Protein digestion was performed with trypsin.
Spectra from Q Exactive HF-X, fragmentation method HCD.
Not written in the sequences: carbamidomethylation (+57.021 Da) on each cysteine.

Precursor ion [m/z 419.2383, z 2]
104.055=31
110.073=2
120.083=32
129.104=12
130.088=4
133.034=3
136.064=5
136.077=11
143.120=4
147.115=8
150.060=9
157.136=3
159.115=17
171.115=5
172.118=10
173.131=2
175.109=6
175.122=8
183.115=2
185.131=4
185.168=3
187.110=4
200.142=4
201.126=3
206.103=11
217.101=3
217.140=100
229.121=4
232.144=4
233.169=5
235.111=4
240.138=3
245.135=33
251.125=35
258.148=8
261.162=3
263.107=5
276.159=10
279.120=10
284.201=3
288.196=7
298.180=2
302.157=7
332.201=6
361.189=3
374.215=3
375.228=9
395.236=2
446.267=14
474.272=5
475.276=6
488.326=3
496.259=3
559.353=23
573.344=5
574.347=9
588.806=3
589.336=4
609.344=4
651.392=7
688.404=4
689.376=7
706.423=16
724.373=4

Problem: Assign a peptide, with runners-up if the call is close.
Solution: MFIAVEK [confident]

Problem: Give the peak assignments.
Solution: {"y1": 147.115, "y2": 276.159, "y3": 375.228, "y4": 446.267, "y5": 559.353, "y6": 706.423, "b2": 279.120, "y1-H2O": 129.104, "y1-NH3": 130.088, "y2-H2O": 258.148, "a2": 251.125, "int(IAV)": 284.201, "int(FIA)": 332.201, "imm(M)": 104.055, "imm(F)": 120.083}

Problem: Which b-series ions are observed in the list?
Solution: b2.

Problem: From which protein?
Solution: Pseudouridine synthase (BTBSAS_80008, A0A1D2L4C4, Brochothrix thermosphacta), residues 194 to 200.

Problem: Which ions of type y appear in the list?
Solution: y1, y2, y3, y4, y5 and y6.